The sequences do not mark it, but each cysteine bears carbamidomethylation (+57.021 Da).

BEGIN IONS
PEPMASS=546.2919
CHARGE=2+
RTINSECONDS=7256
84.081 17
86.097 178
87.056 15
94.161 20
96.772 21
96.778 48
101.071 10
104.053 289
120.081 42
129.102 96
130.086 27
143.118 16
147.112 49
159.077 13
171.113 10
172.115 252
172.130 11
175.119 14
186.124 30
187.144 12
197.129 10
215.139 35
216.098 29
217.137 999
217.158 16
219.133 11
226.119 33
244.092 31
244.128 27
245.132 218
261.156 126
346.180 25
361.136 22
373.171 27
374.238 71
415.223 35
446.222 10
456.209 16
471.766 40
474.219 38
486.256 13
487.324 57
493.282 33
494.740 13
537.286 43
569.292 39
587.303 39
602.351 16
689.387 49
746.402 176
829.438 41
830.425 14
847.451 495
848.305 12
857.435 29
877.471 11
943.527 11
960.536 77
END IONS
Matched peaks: 147.112 [y1 +K]; 261.156 [y2 +N]; 374.238 [y3 +L]; 487.324 [y4 +L]; 602.351 [y5 +D]; 689.387 [y6 +S]; 746.402 [y7 +G]; 847.451 [y8 +T]; 960.536 [y9 +L]; 245.132 [b2 +ML]; 346.180 [b3 +T]; 129.102 [y1-H2O]; 130.086 [y1-NH3]; 244.128 [y2-NH3]; 829.438 [y8-H2O]; 830.425 [y8-NH3]; 415.223 [y8-H2O++]; 471.766 [y9-H2O++]; 217.137 [a2]; 537.286 [parent-H2O++]; 159.077 [internal TG]; 187.144 [internal LT-CO]; 197.129 [internal LT-H2O]; 215.139 [internal LT]; 361.136 [internal TGSD]; 373.171 [internal GSDL]; 84.081 [imm(K-NH3)]; 86.097 [imm(L/I)]; 87.056 [imm(N)]; 104.053 [imm(M)]
Proposed sequence: MLTGSDLLNK (0.99)
Modified residues: none; Theoretical neutral mass: 1090.5692 Da; Precursor mass error: +0.0 ppm; Intensity explained: 79%; Cleavages seen: 9 of 9; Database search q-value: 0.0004; Measured neutral mass: 1090.569 Da; Order taken from the database: none

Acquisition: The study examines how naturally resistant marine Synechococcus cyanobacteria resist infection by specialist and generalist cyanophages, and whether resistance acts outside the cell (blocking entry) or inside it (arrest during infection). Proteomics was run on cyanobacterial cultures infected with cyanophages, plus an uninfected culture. Sample conditions: organism: Synechococcus; treatment: cyanophage infection. For digestion, trypsin was used. Instrument and fragmentation method: Q Exactive, HCD.